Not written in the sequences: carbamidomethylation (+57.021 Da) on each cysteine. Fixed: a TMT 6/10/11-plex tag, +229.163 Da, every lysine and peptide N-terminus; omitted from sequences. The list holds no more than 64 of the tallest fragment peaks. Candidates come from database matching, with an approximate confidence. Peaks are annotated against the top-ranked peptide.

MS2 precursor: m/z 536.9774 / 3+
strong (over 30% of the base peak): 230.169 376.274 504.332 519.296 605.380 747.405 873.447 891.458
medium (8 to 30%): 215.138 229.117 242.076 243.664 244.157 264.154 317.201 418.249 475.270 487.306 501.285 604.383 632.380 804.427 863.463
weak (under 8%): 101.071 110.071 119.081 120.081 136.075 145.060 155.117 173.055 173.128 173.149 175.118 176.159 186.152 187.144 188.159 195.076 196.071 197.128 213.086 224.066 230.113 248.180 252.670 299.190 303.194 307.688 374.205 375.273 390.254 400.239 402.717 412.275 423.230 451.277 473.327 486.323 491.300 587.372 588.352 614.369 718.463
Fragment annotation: 376.274 = y1 +K | 504.332 = y2 +Q | 252.670 = y2^2 | 605.380 = y3 +T | 303.194 = y3^2 | 718.463 = y4 +L | 317.201 = b1 +S | 418.249 = b2 +T | 519.296 = b3 +T | 632.380 = b4 +L | 747.405 = b5 +D | 804.427 = b6 +G | 891.458 = b7 +S | 486.323 = y2-H2O | 487.306 = y2-NH3 | 244.157 = y2-NH3^2 | 587.372 = y3-H2O | 588.352 = y3-NH3 | 400.239 = b2-H2O | 501.285 = b3-H2O | 614.369 = b4-H2O | 873.447 = b7-H2O | 390.254 = a2 | 491.300 = a3 | 604.383 = a4 | 863.463 = a7 | 145.060 = int. GS | 173.055 = int. DG | 187.144 = int. TL-CO | 197.128 = int. TL-H2O | 215.138 = int. TL | 229.117 = int. LD | 230.113 = int. TQ | 101.071 = imm Q | 230.169 = cleaved tag
Rank 1: STTLDGSLTQK
Match confidence: 99%
Formula: C63[13C]8H123N15[15N]2O24; Theoretical neutral mass: 1607.9136 Da; Precursor mass error: -2.0 ppm; Backbone bonds with an ion: 10 of 10; Protein match: Transcriptional regulator Kaiso (Zbtb33, Q8BN78); Organism: Mus musculus; Measured neutral mass: 1607.910 Da

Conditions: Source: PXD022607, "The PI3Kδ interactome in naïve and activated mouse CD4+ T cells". Organism(s): Mus musculus. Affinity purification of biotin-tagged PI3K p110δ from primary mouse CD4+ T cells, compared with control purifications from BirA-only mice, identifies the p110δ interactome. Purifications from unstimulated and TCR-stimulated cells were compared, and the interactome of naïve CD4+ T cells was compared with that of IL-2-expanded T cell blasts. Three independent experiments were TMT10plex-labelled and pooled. Sample details: material: CD4+ T cell blasts; extract: streptavidin affinity purification; mixed: p110δ-AviTag vs control pull-down, unstimulated vs TCR-stimulated. Proteins were digested with trypsin. Mass spectrometer: Q Exactive Plus. Fragmentation method: HCD.